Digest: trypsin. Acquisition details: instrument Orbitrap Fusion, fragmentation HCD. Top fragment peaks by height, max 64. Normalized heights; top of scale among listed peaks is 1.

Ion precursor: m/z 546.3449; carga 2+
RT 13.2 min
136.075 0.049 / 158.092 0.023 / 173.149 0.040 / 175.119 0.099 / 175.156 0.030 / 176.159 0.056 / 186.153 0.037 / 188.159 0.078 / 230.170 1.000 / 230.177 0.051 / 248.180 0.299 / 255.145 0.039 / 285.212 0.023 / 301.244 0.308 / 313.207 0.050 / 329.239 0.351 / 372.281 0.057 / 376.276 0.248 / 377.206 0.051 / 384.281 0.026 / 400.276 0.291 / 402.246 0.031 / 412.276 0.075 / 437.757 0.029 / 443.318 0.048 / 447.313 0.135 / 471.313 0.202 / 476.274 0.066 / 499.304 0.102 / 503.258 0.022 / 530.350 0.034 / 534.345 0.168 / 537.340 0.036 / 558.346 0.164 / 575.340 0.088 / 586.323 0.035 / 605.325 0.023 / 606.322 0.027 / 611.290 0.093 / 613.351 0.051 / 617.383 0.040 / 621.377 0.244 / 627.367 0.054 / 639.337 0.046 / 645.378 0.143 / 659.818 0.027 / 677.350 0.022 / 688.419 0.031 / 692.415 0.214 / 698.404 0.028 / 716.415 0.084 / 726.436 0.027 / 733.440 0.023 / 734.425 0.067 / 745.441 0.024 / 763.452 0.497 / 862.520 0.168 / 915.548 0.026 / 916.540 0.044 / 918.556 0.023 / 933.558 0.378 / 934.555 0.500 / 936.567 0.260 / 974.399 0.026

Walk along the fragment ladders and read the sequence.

The precursor has m/z 546.3449 and charge 2+, which gives a neutral mass of 1090.675 Da.

y ions read from the C-terminal end; the starting point is water plus a proton (19.018):
y1 376.276: +357.258 = K(+229.16)
y2 447.313: +71.037 = A
y3 534.345: +87.032 = S
y4 621.377: +87.032 = S
y5 692.415: +71.038 = A
y6 763.452: +71.037 = A
Spacing between the final y ion and MH+: 328.23 = V with the terminal +229.16

We read the b series from the N-terminus, starting from a proton (1.007):
b1 329.239: +328.232 = V with the terminal +229.16
b2 400.276: +71.037 = A
b3 471.313: +71.037 = A
b4 558.346: +87.033 = S
b5 645.378: +87.032 = S
b6 716.415: +71.037 = A
From the final b ion to the whole peptide (MH+ minus water): 357.26 = K(+229.16)

Matched peptide: (tmt)-VAASSAK(tmt). Calculated mass: 1090.675 Da.

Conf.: 99%
Peak assignments: [(230.17, "cleaved tag"), (301.24, "a1"), (329.24, "b1"), (372.28, "a2"), (376.28, "y1"), (400.28, "b2"), (443.32, "a3"), (447.31, "y2"), (471.31, "b3"), (530.35, "a4"), (534.35, "y3"), (537.34, "prec-H2O(2+)"), (558.35, "b4"), (617.38, "a5"), (621.38, "y4"), (627.37, "b5-H2O"), (645.38, "b5"), (688.42, "a6"), (692.42, "y5"), (698.40, "b6-H2O"), (716.42, "b6"), (745.44, "y6-H2O"), (763.45, "y6")]